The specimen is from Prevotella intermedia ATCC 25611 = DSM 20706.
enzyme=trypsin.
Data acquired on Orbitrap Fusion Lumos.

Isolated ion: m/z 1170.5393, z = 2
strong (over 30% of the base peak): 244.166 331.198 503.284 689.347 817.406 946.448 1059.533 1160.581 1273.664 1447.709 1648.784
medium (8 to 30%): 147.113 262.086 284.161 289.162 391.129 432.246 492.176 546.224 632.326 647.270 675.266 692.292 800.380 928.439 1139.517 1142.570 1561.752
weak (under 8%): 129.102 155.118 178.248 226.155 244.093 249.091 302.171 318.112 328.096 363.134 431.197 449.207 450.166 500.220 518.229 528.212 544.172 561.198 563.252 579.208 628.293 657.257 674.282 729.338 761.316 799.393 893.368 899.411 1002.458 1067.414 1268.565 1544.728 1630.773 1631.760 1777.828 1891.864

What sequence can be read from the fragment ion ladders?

The precursor's neutral mass is 2339.064 Da, given m/z 1170.5393 and charge 2+.

y-ion series, C-terminus onward, starting at 19.018 (water plus a proton):
y1 147.113: +128.095 = K
y2 244.166: +97.053 = P
y3 331.198: +87.032 = S
y4 432.246: +101.048 = T
y5 503.284: +71.038 = A
y6 632.326: +129.042 = E
y7 689.347: +57.021 = G
y8 817.406: +128.059 = Q
y9 946.448: +129.042 = E
y10 1059.533: +113.085 = L/I
y11 1160.581: +101.048 = T
y12 1273.664: +113.083 = L/I
y(n) 1447.709: +174.045 = maybe S + S
y(n) 1561.752: +114.043 = N
y(n) 1648.784: +87.032 = S
y(n) 1777.828: +129.044 = E
y(n) 1891.864: +114.036 = N
Interval from the last y ion to the full peptide (MH+): 448.21 = a gap of unknown composition

With a proton (1.007) as the starting point, the b ladder from the N-terminus reads:
b(n) 302.171: +301.164 = a gap of unknown composition
b(n) 449.207: +147.036 = M(+15.99)
b(n) 563.252: +114.045 = N
b(n) 692.292: +129.040 = E
b(n) 893.368: +201.076 = possibly N + S
b(n) 1067.414: +174.046 = maybe S + S

Sequence with mass gaps: <gap 301.164>M(ox)NESN<gap 174.046>LTLEQGEATSPK. Leu and Ile weigh the same, so both are written L.

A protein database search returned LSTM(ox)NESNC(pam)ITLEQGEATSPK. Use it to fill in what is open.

- LST: calculated 301.164, observed 301.164
- C(pam): calculated 174.046, observed 174.046
Total: 2339.062 Da calculated, 2339.064 Da from the precursor.

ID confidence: high
Peak labels: 147.113 y1, 244.166 y2, 331.198 y3, 432.246 y4, 503.284 y5, 632.326 y6, 689.347 y7, 817.406 y8, 946.448 y9, 1059.533 y10, 1160.581 y11, 1273.664 y12, 1447.709 y13, 1561.752 y14, 1648.784 y15, 1777.828 y16, 1891.864 y17, 302.171 b3, 449.207 b4, 563.252 b5, 692.292 b6, 893.368 b8, 1067.414 b9, 129.102 y1-H2O, 226.155 y2-H2O, 799.393 y8-H2O, 800.380 y8-NH3, 928.439 y9-H2O, 1142.570 y11-H2O, 1544.728 y14-NH3, 1630.773 y15-H2O, 1631.760 y15-NH3, 284.161 b3-H2O, 431.197 b4-H2O, 546.224 b5-NH3, 628.293 b6-CH4SO, 674.282 b6-H2O, 675.266 b6-NH3, 761.316 b7-H2O, 244.093 NE internal, 249.091 TM(ox) internal, 262.086 M(ox)N internal, 363.134 TM(ox)N internal, 391.129 M(ox)NE internal, 450.166 STM(ox)N internal, 492.176 TM(ox)NE internal